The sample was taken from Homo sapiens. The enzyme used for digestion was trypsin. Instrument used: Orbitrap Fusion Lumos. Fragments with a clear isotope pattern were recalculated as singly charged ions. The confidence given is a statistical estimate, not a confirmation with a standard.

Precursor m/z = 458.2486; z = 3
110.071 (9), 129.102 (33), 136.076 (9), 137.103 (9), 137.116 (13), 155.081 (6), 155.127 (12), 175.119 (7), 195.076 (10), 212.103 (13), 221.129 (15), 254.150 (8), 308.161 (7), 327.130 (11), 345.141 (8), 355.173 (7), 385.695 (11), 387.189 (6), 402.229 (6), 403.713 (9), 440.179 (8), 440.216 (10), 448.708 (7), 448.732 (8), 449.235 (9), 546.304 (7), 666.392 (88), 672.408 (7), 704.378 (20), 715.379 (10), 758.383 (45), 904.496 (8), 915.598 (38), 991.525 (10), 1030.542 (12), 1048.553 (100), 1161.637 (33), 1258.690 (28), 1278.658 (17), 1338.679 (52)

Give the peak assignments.
y1+ at 155.13, y6+ at 666.39, y7++ at 402.23, y8+ at 904.50, y9+ at 991.53, y10+ at 1048.55, y11+ at 1161.64, y12+ at 1258.69, b2+ at 212.10, y1-H2O+ at 137.12, y10-H2O+ at 1030.54, b2-NH3+ at 195.08, b3-NH3+ at 308.16, imm(H) at 110.07

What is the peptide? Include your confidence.
NPLGSTHPEATLK(+8.01) - secure, 99%

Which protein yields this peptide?
Lipopolysaccharide-responsive and beige-like anchor protein (LRBA, P50851), residues 1998 to 2010.

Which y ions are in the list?
y1, y6, y7, y8, y9, y10, y11 and y12.